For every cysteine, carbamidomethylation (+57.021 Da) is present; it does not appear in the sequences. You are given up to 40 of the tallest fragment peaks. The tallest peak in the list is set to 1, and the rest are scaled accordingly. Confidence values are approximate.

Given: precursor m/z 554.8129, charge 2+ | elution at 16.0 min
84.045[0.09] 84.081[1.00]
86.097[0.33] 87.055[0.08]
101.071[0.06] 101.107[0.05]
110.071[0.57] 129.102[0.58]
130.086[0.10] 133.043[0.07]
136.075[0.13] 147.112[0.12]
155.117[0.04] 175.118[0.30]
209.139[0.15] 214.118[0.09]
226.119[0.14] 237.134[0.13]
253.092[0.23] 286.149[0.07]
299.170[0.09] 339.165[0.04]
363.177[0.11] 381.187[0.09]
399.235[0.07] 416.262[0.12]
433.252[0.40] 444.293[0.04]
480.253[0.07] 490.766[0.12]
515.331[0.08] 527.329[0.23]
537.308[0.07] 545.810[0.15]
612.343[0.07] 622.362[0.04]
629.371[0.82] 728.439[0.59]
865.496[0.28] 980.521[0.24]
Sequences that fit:
  KDHVNVLQR, 0.99
Mods: none; Chemical formula: C47H81N17O14; Matched intensity: 81%; Cleavages seen: 7 of 8
Peaks accounted for: 84.045 imm Q-NH3, 84.081 imm K-NH3, 86.097 imm L/I, 87.055 imm N, 101.071 imm Q, 101.107 a1, 110.071 imm H, 175.118 y1, 209.139 internal HV-CO, 214.118 internal VN, 226.119 b2-H2O, 237.134 internal HV, 253.092 internal DH, 286.149 y2-NH3, 363.177 b3-H2O, 381.187 b3, 399.235 y3-NH3, 416.262 y3, 433.252 y7²⁺, 480.253 b4, 490.766 y8²⁺, 515.331 y4, 545.810 p-H2O²⁺, 612.343 y5-NH3, 629.371 y5, 728.439 y6, 865.496 y7, 980.521 y8

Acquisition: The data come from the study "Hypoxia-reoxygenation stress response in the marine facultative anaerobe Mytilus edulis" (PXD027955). Sample from Mytilus edulis. Sample conditions: material: digestive gland mitochondria; extract: phosphoprotein enrichment; treatment: hypoxia-reoxygenation (10 min anoxia, 15 min reoxygenation). Protease used: trypsin. The instrument used was Q Exactive.